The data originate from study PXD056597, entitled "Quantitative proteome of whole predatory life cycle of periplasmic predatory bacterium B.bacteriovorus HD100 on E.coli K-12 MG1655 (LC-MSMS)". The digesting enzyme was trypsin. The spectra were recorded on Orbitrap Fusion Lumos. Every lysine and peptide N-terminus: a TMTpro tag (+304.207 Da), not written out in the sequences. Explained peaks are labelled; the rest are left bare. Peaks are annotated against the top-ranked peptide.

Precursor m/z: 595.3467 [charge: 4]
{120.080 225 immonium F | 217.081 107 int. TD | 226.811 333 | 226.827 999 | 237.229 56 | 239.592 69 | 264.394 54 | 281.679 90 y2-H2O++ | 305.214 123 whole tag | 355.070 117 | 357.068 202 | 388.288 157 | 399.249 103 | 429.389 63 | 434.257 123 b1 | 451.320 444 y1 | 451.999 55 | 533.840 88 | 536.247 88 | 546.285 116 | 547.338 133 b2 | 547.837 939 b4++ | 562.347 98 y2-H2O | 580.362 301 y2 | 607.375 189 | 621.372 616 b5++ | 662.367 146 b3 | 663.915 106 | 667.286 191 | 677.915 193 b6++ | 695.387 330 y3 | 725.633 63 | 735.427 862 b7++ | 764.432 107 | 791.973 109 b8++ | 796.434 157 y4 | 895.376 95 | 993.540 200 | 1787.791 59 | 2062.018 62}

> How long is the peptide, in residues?
It has 12 residues.

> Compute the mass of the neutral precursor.
2377.358 Da [(m/z − 1.00728) × 4].

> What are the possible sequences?
1) EIDKFIDLTDEK | 99%

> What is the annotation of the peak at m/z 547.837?
m/z 547.837 is due to b4++, that is, the first 4 residues (EIDK), charge 2+.